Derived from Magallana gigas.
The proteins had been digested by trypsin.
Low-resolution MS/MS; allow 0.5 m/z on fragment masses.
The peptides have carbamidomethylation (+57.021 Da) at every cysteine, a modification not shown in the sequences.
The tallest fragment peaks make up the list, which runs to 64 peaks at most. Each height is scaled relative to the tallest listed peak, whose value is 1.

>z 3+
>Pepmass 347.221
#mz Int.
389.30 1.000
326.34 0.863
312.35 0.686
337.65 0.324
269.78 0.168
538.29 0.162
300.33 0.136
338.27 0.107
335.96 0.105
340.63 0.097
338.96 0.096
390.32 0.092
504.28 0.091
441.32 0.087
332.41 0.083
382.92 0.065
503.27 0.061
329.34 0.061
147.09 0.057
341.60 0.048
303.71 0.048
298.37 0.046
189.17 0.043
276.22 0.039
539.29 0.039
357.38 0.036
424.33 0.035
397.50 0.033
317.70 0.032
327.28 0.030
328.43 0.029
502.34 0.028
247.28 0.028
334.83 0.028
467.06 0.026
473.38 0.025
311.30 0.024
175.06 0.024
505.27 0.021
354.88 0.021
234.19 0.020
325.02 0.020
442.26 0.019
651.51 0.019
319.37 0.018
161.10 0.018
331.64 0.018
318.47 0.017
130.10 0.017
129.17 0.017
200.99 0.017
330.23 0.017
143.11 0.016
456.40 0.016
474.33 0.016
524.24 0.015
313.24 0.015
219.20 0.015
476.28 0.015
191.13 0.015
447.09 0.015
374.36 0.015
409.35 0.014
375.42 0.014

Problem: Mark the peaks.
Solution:
147.09	y1 +K
276.22	y2 +E
389.30	y3 +L
502.34	y4 +L
300.33	y5++ +P
357.38	y6++ +N
441.32	b4
538.29	b5 +P
269.78	b5++
326.34	b6++ +L
382.92	b7++ +L
424.33	b4-NH3
390.32	y3 iso1
442.26	b4 iso1
539.29	b5 iso1

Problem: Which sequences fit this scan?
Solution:
  KVVNPLLEK	very strong, 99%

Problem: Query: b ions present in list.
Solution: b4, b5, b6 and b7.

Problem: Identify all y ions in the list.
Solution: y1, y2, y3, y4, y5 and y6.

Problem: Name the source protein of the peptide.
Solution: 60S ribosomal protein L7a (CGI_10022058, K1QL67), residues 46 to 54; the same sequence is also encoded elsewhere (other genes: 2).

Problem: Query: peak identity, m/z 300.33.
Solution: The m/z 300.33 peak is y5++, meaning the last 5 residues (PLLEK), charge 2+.